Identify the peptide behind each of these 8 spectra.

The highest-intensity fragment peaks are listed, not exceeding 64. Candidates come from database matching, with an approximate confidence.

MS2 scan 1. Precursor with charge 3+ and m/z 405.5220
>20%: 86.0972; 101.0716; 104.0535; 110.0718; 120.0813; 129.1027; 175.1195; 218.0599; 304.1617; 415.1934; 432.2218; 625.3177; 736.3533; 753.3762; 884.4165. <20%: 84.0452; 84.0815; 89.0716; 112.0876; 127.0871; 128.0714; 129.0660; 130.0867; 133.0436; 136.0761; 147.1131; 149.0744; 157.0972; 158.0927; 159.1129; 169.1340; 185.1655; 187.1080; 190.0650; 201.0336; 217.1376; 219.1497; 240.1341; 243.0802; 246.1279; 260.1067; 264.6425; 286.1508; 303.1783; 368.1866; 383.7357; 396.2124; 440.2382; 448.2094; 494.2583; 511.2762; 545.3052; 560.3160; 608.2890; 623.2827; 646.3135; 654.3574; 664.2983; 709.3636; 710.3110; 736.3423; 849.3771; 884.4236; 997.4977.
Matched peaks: 175.12 y1 +R, 303.18 y2 +Q, 440.24 y3 +H, 511.28 y4 +A, 625.32 y5 +N, 753.38 y6 +Q, 884.42 y7 +M, 997.50 y8 +I, 218.06 b2 +GC(+57.02), 158.09 y1-NH3, 286.15 y2-NH3, 608.29 y5-NH3, 736.35 y6-NH3, 190.07 a2, 260.11 internal MQ, 84.05 immonium Q-NH3, 86.10 immonium L/I, 101.07 immonium Q, 104.05 immonium M, 110.07 immonium H, 112.09 immonium R-NH3, 133.04 immonium C(cam)
Candidate sequences:
* GC(+57.02)IMQNAHQR: confident, 99%
Molecular formula: C47H79N19O15S2; Monoisotopic mass: 1213.5444 Da; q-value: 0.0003

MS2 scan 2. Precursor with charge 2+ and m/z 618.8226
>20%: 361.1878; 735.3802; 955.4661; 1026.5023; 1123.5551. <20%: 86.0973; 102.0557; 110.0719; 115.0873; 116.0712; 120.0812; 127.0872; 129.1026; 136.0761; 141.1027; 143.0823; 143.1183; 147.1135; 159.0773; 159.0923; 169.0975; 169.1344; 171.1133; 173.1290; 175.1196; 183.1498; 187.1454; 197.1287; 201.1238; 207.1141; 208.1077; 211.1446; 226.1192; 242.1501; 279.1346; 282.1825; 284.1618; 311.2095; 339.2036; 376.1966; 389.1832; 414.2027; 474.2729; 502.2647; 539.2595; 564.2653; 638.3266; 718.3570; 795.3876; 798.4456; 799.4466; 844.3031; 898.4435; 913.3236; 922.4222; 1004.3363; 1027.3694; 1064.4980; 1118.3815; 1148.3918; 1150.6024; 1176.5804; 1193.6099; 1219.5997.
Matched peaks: 175.12 y1 +R, 376.20 y3 +SN, 539.26 y4 +Y, 638.33 y5 +V, 735.38 y6 +P, 898.44 y7 +Y, 955.47 y8 +G, 1026.50 y9 +A, 1123.56 y10 +P, 211.14 b2 +LP, 282.18 b3 +A, 339.20 b4 +G, 502.26 b5 +Y, 718.36 y6-NH3, 183.15 a2, 311.21 a4, 474.27 a5, 141.10 internal PA-CO, 169.10 internal PA, 169.13 internal PV-CO, 197.13 internal PV, 226.12 internal PAG, 389.18 internal PAGY, 86.10 immonium L/I, 136.08 immonium Y
Candidate sequences:
* LPAGYPVYSNR: confident, 99%
Molecular formula: C57H85N15O16; Monoisotopic mass: 1235.6299 Da; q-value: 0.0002

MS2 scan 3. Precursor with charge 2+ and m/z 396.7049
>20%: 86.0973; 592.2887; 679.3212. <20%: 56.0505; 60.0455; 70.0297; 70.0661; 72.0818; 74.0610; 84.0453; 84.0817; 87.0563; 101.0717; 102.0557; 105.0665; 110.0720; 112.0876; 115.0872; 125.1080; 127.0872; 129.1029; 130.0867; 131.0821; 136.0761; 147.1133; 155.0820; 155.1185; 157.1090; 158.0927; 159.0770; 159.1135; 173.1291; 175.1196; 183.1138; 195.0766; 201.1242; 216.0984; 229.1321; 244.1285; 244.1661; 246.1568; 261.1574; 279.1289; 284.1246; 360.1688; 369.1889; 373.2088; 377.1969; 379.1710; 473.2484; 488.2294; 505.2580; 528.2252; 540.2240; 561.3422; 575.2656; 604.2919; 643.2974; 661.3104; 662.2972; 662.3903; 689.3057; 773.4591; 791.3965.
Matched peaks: 175.12 y1 +R, 246.16 y2 +A, 377.20 y3 +M, 505.26 y4 +Q, 592.29 y5 +S, 679.32 y6 +S, 201.12 b2 +LS, 157.11 y1-H2O, 158.09 y1-NH3, 229.13 y2-NH3, 360.17 y3-NH3, 488.23 y4-NH3, 575.27 y5-NH3, 661.31 y6-H2O, 662.30 y6-NH3, 183.11 b2-H2O, 173.13 a2, 216.10 internal SQ, 60.05 immonium S, 84.05 immonium Q-NH3, 86.10 immonium L/I, 101.07 immonium Q, 112.09 immonium R-NH3
Candidate sequences:
* LSSQMAR: confident, 99%
Molecular formula: C31H57N11O11S; Monoisotopic mass: 791.3960 Da; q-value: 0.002; Taxon: Enterobacter cloacae

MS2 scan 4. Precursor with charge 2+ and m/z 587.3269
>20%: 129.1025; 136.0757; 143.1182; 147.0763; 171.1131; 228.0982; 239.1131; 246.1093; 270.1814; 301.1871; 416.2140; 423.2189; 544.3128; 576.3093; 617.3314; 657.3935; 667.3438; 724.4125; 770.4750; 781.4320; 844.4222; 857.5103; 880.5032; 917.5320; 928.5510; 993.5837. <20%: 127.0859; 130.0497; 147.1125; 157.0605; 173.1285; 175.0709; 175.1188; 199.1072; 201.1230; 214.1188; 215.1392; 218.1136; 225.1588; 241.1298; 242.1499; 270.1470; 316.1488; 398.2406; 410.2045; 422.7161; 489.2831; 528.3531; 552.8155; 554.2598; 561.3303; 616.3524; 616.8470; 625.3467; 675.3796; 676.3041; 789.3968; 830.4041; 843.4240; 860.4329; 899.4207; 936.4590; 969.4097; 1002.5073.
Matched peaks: 147.08 y1 +Q, 218.11 y2 +A, 416.21 y4 +PT, 544.31 y5 +K, 657.39 y6 +L, 770.48 y7 +L, 857.51 y8 +S, 928.55 y9 +A, 175.07 b2 +SS, 246.11 b3 +A, 130.05 y1-NH3, 157.06 b2-H2O, 228.10 b3-H2O, 270.15 internal PTA, 398.24 internal KPTA
Candidate sequences:
* SSAASLLKPTAQ: confident, 99%
Molecular formula: C50H88N14O18; Monoisotopic mass: 1172.6401 Da; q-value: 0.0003; Taxon: Enterobacter cloacae

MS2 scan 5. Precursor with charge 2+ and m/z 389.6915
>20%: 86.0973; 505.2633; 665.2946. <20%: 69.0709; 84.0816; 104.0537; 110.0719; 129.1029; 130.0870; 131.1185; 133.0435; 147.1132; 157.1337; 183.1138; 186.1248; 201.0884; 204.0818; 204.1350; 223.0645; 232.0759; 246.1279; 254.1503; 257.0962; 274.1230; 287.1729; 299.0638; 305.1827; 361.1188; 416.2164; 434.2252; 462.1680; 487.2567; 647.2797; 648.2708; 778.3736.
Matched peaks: 147.11 y1 +K, 204.14 y2 +G, 305.18 y3 +T, 434.23 y4 +E, 505.26 y5 +A, 665.29 y6 +C(+57.02), 274.12 b2 +IC(+57.02), 129.10 y1-H2O, 130.09 y1-NH3, 186.12 y2-H2O, 287.17 y3-H2O, 416.22 y4-H2O, 487.26 y5-H2O, 647.28 y6-H2O, 648.27 y6-NH3, 246.13 a2, 778.37 p, 201.09 internal AE, 204.08 internal C(+57.02)A-CO, 232.08 internal C(+57.02)A, 361.12 internal C(+57.02)AE, 462.17 internal C(+57.02)AET, 84.08 immonium K-NH3, 86.10 immonium L/I, 133.04 immonium C(cam)
Candidate sequences:
* IC(+57.02)AETGK: confident, 99%
Molecular formula: C31H55N9O12S; Monoisotopic mass: 777.3691 Da; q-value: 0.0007

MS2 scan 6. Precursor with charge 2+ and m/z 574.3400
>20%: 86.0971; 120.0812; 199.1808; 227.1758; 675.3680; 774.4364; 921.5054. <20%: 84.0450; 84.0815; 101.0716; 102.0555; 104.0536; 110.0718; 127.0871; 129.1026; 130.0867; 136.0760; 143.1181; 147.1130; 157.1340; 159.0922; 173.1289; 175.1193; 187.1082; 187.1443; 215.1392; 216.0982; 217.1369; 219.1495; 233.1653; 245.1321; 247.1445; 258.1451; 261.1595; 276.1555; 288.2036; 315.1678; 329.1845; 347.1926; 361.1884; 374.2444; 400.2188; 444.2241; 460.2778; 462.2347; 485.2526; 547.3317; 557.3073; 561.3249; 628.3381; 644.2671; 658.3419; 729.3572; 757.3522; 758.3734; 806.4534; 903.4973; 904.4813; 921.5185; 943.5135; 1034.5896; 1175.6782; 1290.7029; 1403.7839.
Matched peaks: 147.11 y1 +K, 276.16 y2 +E, 347.19 y3 +A, 460.28 y4 +L, 561.32 y5 +T, 675.37 y6 +N, 774.44 y7 +V, 921.51 y8 +F, 1034.59 y9 +L, 227.18 b2 +LL, 374.24 b3 +F, 129.10 y1-H2O, 130.09 y1-NH3, 258.15 y2-H2O, 329.18 y3-H2O, 658.34 y6-NH3, 903.50 y8-H2O, 904.48 y8-NH3, 199.18 a2, 187.14 internal TL-CO, 215.14 internal TL, 216.10 internal NT, 219.15 internal FV-CO, 233.17 internal LF-CO, 247.14 internal FV, 261.16 internal LF, 315.17 internal VNT, 361.19 internal FVN, 400.22 internal NTLA, 462.23 internal FVNT, 84.05 immonium E-H2O, 84.08 immonium K-NH3, 86.10 immonium L/I, 102.06 immonium E, 120.08 immonium F
Candidate sequences:
* LLFVNTLAEK: confident, 99%
Molecular formula: C54H90N12O15; Monoisotopic mass: 1146.6649 Da; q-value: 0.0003

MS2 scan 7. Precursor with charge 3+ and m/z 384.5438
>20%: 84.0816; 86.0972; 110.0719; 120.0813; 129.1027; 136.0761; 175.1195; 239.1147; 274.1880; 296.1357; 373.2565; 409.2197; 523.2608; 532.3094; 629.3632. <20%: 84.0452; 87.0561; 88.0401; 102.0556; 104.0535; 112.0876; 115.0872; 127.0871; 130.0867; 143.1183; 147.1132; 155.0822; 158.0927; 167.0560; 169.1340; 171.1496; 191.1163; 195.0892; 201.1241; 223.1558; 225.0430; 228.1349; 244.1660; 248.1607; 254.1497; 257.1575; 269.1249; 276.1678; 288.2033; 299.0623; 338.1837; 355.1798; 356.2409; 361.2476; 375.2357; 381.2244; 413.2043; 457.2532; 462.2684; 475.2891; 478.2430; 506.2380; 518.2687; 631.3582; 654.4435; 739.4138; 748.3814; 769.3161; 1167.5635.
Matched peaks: 147.11 y1 +K, 248.16 y2 +T, 361.25 y3 +L, 475.29 y4 +N, 532.31 y5 +G, 629.36 y6 +P, 457.25 y9++ +GLN, 239.11 b2 +TH, 296.14 b3 +G, 409.22 b4 +L, 523.26 b5 +N, 129.10 y1-H2O, 130.09 y1-NH3, 506.24 b5-NH3, 381.22 a4, 269.12 internal NPG, 84.08 immonium K-NH3, 86.10 immonium L/I, 87.06 immonium N, 110.07 immonium H
Candidate sequences:
* THGLNPGNLTK: confident, 99%
Molecular formula: C49H82N16O16; Monoisotopic mass: 1150.6095 Da; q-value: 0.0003

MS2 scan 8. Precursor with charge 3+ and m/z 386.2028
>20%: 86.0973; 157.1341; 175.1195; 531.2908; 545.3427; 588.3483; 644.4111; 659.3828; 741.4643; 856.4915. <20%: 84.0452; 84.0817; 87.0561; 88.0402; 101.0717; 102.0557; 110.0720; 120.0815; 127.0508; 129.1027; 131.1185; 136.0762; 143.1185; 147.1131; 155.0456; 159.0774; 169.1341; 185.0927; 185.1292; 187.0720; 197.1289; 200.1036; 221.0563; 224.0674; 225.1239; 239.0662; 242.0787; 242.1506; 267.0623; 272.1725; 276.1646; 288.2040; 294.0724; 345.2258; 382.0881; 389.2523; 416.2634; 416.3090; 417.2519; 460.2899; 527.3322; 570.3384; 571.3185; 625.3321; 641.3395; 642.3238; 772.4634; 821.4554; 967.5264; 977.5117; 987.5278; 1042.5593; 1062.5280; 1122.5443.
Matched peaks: 147.11 y1 +K, 545.34 y4 +EIR, 644.41 y5 +V, 741.46 y6 +P, 856.49 y7 +D, 1042.56 y9 +GE, 129.10 y1-H2O, 527.33 y4-H2O, 967.53 y8-H2O, 155.05 b2-NH3, 87.06 a1, 84.05 immonium E-H2O, 84.08 immonium K-NH3, 86.10 immonium L/I, 88.04 immonium D, 102.06 immonium E
Candidate sequences:
* NGEDPVEIRK: confident, 99%
Molecular formula: C48H81N15O18; Monoisotopic mass: 1155.5884 Da; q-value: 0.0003

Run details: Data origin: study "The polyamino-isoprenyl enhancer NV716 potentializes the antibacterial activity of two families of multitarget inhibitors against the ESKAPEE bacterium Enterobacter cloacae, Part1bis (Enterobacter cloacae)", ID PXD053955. Source species: Enterobacter cloacae. Proteins were digested with trypsin. The experiment used Q Exactive Plus as its mass spectrometer. These are deconvoluted peaks, so an ion of higher charge, the precursor included, can appear at its 1+ m/z.